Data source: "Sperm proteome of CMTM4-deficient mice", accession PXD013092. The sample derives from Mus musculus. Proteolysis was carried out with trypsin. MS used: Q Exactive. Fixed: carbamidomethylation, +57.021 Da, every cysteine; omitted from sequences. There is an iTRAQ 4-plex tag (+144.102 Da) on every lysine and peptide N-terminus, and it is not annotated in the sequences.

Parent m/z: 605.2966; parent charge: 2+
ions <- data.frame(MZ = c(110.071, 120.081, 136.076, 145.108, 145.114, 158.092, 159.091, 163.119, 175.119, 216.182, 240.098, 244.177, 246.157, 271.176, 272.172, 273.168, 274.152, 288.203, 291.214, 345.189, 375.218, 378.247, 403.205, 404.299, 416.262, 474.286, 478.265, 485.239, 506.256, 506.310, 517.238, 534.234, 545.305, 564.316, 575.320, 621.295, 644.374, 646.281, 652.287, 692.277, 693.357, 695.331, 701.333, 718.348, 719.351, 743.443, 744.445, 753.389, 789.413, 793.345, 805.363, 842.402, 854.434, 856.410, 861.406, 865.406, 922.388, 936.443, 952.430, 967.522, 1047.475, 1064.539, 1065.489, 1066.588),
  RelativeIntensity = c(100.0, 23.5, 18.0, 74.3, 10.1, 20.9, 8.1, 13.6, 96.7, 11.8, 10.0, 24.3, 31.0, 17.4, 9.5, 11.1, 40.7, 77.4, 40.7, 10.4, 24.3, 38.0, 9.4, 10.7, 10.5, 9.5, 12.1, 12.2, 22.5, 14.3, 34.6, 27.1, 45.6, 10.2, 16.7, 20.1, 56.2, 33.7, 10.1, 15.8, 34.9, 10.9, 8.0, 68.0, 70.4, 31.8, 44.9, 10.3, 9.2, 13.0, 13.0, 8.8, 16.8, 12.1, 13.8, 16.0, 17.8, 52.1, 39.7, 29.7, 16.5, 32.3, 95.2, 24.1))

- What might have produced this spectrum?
  EAGDEFELR 99%

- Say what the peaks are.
  120.081: immonium F
145.108: intact tag
158.092: y1-NH3
175.119: y1
246.157: a1
271.176: y2-NH3
274.152: b1
288.203: y2
345.189: b2
517.238: b4
564.316: y4
646.281: b5
693.357: y5
793.345: b6
865.406: y7
922.388: b7
936.443: y8

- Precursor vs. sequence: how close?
  Since the calculated m/z is 605.2970, the error works out to -0.7 ppm.

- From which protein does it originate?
  Bcl-2-like protein 1 (Bcl2l1, Q64373), residues 92 to 100 (shared; other genes: 1).

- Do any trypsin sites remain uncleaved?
  The peptide contains none.